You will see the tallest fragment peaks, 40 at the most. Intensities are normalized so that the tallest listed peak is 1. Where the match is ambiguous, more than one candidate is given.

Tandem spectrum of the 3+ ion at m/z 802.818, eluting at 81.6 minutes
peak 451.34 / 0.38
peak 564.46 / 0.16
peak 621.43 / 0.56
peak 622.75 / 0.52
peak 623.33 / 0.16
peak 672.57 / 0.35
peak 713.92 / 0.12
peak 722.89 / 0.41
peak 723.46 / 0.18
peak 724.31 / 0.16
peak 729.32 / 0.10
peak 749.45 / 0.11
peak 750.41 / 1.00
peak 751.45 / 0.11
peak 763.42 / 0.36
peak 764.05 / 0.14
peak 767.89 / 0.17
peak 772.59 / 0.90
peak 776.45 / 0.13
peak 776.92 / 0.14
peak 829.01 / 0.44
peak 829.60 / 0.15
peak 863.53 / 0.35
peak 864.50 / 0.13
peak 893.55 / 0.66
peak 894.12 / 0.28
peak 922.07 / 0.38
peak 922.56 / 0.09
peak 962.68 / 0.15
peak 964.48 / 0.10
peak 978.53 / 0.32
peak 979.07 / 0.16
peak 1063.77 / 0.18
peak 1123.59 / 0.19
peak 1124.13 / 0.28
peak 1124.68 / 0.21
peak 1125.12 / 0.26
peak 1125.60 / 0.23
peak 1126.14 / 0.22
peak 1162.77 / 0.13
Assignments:
451.34  y1 +K(tmtpro)
564.46  y2 +L
621.43  y3 +G
750.41  y4 +E
863.53  y5 +I
962.68  y6 +V
1063.77  y7 +T
1162.77  y8 +V
622.75  b6^2
672.57  b7^2 +V
722.89  b8^2 +T
772.59  b9^2 +V
829.01  b10^2 +I
893.55  b11^2 +E
922.07  b12^2 +G
978.53  b13^2 +L
713.92  b8-H2O^2
763.42  b9-H2O^2
751.45  y4 isotope
864.50  y5 isotope
Match: (tmtpro)-K(tmtpro)SFGTDVTVIEGLK(tmtpro) [99%]
Modifications: a TMTpro tag on the N-terminus, a TMTpro tag on K1 and a TMTpro tag on K14
Chemical formula: C91[13C]21H187N19[15N]6O31
From protein: Dihydrolipoyl dehydrogenase (KY5_2165, A0A291Q6R6)
Observed mass: 2405.432 Da
Termini: one end was not made by the enzyme

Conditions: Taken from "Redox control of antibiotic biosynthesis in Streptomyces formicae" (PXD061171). The sample comes from Streptomyces formicae. Digestion was done with trypsin. Fragmentation: CID; instrument: Orbitrap Eclipse. Low-resolution MS/MS; allow 0.5 m/z on fragment masses.